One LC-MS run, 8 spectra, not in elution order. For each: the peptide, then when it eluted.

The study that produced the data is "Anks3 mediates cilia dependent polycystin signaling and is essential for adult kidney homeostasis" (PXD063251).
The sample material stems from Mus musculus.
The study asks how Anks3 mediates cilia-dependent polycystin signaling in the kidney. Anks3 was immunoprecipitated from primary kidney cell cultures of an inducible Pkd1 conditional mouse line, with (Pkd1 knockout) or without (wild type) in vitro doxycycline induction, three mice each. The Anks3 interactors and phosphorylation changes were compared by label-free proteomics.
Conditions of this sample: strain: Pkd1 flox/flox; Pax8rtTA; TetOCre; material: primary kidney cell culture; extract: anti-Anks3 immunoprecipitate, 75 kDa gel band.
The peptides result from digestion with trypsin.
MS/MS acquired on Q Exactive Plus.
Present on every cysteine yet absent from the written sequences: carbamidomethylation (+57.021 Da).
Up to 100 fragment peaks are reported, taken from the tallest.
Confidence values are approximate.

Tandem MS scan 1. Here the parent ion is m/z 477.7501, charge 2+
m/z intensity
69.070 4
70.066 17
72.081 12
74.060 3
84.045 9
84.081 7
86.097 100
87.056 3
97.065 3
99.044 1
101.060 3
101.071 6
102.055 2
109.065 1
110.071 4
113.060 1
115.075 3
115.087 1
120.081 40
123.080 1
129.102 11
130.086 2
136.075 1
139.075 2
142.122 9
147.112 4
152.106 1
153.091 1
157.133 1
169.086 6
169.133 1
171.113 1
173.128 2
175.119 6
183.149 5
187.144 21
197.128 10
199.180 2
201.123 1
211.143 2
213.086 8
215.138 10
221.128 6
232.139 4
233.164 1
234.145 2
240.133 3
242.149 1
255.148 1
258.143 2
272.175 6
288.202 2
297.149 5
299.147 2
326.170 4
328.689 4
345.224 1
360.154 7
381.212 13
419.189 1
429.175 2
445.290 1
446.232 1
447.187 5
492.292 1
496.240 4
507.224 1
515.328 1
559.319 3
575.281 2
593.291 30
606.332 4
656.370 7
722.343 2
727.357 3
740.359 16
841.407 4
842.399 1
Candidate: ITFPDFSK (prob. 99%)
Identified fragments:
70.066	immonium P
74.060	immonium T
84.081	immonium K-NH3
86.097	immonium L/I
120.081	immonium F
129.102	y1-H2O
130.086	y1-NH3
147.112	y1
187.144	a2
197.128	b2-H2O
213.086	int PD
215.138	b2
234.145	y2
297.149	y5(2+)
360.154	int FPD
381.212	y3
447.187	int PDFS
496.240	y4
507.224	int FPDF
575.281	y5-H2O
593.291	y5
722.343	y6-H2O
740.359	y6
841.407	y7
Recorded at 102.2 min

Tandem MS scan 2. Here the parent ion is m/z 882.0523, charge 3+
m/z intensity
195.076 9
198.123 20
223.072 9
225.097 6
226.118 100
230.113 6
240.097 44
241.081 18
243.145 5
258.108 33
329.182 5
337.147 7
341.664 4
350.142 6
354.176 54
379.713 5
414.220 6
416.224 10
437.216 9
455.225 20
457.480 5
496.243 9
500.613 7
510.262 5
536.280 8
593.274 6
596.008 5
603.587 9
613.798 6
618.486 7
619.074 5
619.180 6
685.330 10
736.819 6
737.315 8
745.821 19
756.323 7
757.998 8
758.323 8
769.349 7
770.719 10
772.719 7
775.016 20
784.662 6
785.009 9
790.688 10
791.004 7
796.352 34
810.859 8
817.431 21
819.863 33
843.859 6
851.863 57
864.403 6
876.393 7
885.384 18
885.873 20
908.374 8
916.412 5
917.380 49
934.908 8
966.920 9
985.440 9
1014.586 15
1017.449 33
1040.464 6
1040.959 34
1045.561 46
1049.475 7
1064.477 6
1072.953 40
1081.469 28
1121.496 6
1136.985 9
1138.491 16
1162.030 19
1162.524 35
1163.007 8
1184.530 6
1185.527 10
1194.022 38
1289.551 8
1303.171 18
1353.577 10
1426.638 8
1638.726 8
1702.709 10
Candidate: EQPQQTVMPDHSQSASHMETTM(ox)K (prob. 95%); else EQPQQTVMPDHSQSASHM(ox)ETTMK (prob. 5%)
Too few site-determining ions to place the modification firmly.
Identified fragments (best match):
230.113	a2
240.097	b2-H2O
241.081	b2-NH3
258.108	b2
329.182	int QTV
337.147	b3-H2O
354.176	int QPQ
455.225	int PQQT
496.243	y4
593.274	b5-H2O
685.330	int PQQTVM
736.819	y13-H2O(2+)
737.315	y13-NH3(2+)
745.821	y13(2+)
756.323	y6
796.352	y21(3+)
819.863	y15-CH4SO(2+)
851.863	y15(2+)
876.393	b16(2+)
885.384	y16-CH4SO(2+)
908.374	y16-H2O(2+)
916.412	y8-CH4SO
917.380	y16(2+)
966.920	y17(2+)
985.440	y18-CH4SO(2+)
1017.449	y18(2+)
1049.475	y19-CH4SO(2+)
1072.953	y19-NH3(2+)
1081.469	y19(2+)
1136.985	y20-NH3(2+)
1138.491	y10
1162.030	y21-CH4SO(2+)
1162.524	y21-CH4SO(2+) M+1
1194.022	y21(2+)
1353.577	y12
1426.638	y13-CH4SO
1638.726	y15-CH4SO
1702.709	y15
Recorded at 45.8 min

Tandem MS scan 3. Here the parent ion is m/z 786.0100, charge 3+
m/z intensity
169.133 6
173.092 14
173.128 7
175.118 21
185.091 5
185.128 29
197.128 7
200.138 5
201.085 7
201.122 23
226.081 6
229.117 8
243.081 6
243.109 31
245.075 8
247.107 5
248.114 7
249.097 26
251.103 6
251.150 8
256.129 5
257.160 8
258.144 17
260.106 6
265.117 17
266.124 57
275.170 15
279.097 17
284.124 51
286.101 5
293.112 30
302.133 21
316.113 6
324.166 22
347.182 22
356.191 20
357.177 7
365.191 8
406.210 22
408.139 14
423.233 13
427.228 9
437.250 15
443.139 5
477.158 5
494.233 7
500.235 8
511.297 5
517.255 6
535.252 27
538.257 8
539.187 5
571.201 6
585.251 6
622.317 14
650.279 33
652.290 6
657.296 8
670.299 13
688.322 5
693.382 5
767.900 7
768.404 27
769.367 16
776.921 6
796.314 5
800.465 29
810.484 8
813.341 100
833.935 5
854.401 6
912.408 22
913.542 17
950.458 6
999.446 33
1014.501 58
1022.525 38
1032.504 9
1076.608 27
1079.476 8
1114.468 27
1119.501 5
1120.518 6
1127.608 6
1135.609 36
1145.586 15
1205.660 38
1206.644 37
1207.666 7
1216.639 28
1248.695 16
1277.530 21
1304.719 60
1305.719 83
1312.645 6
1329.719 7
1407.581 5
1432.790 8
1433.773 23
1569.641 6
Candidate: ALAEDSTVYEYDSVYDEMQK (prob. 99%)
Identified fragments:
185.128	b2
257.160	y2-H2O
258.144	y2-NH3
275.170	y2
284.124	int DSV-H2O
302.133	int DSV
316.113	int AED
406.210	y3
408.139	int EYD
500.235	b5
535.252	y4
571.201	int YEYD
650.279	y5
670.299	b7-H2O
769.367	b8-H2O
796.314	y6-NH3
813.341	y6
912.408	y7
999.446	y8
1079.476	b10
1114.468	y9
1277.530	y10
1569.641	y12
Likely interfering peptide: HQVEYLGLLENVR [z=2] - y1 175.118, b2 266.124, b3 365.191, b4 494.233, b5 657.296, y8 913.542, y9 1076.608, y11 1304.719
Recorded at 114.5 min

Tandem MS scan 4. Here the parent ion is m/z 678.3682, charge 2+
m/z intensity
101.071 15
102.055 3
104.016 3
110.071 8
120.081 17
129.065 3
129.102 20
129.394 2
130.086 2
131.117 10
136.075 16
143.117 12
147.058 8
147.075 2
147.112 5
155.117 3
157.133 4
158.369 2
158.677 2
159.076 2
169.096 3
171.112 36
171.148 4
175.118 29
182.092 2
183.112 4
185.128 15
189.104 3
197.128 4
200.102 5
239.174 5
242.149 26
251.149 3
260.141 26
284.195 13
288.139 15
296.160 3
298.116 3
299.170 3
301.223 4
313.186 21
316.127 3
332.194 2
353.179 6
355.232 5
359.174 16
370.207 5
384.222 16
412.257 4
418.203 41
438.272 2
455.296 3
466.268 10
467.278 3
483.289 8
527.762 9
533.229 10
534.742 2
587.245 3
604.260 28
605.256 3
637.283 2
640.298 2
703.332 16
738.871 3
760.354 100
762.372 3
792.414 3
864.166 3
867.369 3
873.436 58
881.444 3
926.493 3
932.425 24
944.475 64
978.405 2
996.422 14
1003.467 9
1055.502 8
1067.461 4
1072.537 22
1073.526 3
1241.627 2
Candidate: VALQALGVADGGER (prob. 99%)
Identified fragments:
101.071	immonium Q
102.055	immonium E
143.117	a2
157.133	int AL-CO
171.112	b2
175.118	y1
185.128	int AL
200.102	int QA
242.149	int LQ
284.195	b3
313.186	int ALQ
370.207	int QALG
384.222	int ALQA
412.257	b4
418.203	y4
455.296	a5
466.268	b5-NH3
483.289	b5
527.762	y11-H2O(2+)
533.229	y5
587.245	y6-NH3
604.260	y6
703.332	y7
760.354	y8
873.436	y9
944.475	y10
1055.502	y11-NH3
1072.537	y11
Recorded at 82.9 min

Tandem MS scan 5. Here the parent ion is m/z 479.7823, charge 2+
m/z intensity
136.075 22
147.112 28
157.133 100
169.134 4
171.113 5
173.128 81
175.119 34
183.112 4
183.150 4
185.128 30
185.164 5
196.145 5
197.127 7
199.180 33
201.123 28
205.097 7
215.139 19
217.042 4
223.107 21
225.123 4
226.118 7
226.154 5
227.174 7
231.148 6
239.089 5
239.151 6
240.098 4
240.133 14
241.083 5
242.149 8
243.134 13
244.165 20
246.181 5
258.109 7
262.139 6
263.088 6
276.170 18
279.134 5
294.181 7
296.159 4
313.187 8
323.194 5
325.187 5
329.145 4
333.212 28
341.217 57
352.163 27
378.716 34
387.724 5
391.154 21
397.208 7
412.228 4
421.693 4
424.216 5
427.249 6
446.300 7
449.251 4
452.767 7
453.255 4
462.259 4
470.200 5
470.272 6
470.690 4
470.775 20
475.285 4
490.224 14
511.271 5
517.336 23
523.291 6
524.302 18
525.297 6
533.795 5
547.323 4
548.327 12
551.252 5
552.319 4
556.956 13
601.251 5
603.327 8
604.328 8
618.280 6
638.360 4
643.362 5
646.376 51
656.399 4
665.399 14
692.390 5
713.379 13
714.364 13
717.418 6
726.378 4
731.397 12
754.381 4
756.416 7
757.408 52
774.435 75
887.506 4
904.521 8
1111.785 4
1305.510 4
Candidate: ALQEALSVK (prob. 99%)
Identified fragments:
147.112	y1
157.133	a2
185.128	b2
215.139	y4-NH3(2+)
246.181	y2
296.159	b3-NH3
313.187	b3
329.145	int QEA
333.212	y3
378.716	y7-H2O(2+)
387.724	y7(2+)
424.216	b4-H2O
446.300	y4
470.775	parent-H2O(2+)
517.336	y5
646.376	y6
713.379	b7
756.416	y7-H2O
757.408	y7-NH3
774.435	y7
887.506	y8
Recorded at 59.3 min

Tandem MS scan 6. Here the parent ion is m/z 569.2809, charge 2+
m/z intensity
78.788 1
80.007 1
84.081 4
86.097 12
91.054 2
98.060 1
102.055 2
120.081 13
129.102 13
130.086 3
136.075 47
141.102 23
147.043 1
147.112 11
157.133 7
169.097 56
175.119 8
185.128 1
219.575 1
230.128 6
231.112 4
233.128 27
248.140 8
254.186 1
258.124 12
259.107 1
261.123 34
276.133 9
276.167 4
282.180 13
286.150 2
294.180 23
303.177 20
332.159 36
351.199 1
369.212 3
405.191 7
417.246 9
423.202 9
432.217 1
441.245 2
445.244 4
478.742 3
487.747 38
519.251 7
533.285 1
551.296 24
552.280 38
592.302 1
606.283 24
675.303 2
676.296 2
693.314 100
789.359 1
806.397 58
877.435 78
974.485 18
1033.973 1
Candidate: YPAISSSEQR (prob. 99%)
Identified fragments:
86.097	immonium L/I
102.055	immonium E
136.075	immonium Y
141.102	int PA-CO
157.133	int AI-CO
169.097	int PA
175.119	y1
185.128	int AI
233.128	a2
261.123	b2
282.180	int PAI
286.150	y2-NH3
303.177	y2
332.159	b3
369.212	int PAIS
417.246	a4
432.217	y3
445.244	b4
478.742	y9-H2O(2+)
487.747	y9(2+)
519.251	y4
606.283	y5
675.303	y6-H2O
693.314	y6
806.397	y7
877.435	y8
974.485	y9
Recorded at 42.8 min

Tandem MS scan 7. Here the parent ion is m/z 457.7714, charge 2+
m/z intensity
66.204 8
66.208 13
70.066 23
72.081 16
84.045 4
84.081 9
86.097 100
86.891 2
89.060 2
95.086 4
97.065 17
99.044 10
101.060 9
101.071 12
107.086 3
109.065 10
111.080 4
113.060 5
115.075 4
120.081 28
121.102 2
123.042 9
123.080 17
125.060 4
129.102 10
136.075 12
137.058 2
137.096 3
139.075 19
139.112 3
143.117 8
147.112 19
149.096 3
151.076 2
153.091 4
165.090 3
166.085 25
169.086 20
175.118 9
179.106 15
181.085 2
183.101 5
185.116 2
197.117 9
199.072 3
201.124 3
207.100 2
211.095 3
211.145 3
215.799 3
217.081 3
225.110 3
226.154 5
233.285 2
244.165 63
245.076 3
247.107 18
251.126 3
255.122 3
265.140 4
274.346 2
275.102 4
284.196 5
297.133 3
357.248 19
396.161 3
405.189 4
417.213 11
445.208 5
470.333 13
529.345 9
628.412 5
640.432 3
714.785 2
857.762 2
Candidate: (pyro)-QYGLILPK (prob. 99%)
Identified fragments:
70.066	immonium P
84.045	a1
84.081	immonium K-NH3
86.097	immonium L/I
101.071	immonium Q
129.102	y1-H2O
136.075	immonium Y
147.112	y1
211.145	int LP
226.154	y2-H2O
244.165	y2
247.107	a2
275.102	b2
284.196	int GLI
357.248	y3
417.213	a4
445.208	b4
470.333	y4
640.432	y6
Recorded at 120.9 min

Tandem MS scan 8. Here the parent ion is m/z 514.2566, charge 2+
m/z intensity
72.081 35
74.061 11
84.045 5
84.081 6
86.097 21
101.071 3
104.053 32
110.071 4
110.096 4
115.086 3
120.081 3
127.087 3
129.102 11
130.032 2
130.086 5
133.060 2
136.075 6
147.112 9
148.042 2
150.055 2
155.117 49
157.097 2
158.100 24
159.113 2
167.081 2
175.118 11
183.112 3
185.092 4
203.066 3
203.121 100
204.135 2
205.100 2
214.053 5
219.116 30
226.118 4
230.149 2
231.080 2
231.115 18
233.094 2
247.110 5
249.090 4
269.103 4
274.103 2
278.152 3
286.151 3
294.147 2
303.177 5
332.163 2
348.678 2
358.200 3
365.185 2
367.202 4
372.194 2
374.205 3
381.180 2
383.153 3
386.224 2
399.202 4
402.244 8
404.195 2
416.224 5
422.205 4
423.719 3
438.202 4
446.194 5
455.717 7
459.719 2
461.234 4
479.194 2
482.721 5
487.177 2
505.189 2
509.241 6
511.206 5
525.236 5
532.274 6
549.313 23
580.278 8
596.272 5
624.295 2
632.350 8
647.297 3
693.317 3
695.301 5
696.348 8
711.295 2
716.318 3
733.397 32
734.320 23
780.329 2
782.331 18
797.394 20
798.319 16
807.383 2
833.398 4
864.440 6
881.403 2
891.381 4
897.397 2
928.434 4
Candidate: VMTM(ox)FVQR (prob. 99%)
Identified fragments:
72.081	immonium V
74.061	immonium T
84.045	immonium Q-NH3
101.071	immonium Q
104.053	immonium M
120.081	immonium F
175.118	y1
203.121	a2
231.115	b2
286.151	y2-NH3
303.177	y2
332.163	b3
348.678	y5(2+)
367.202	y6-CH4SO(2+)
399.202	y6(2+)
402.244	y3
455.717	y7-H2O(2+)
479.194	b4
549.313	y4
632.350	y5-CH4SO
696.348	y5
733.397	y6-CH4SO
797.394	y6
864.440	y7-CH4SO
928.434	y7
Recorded at 56.0 min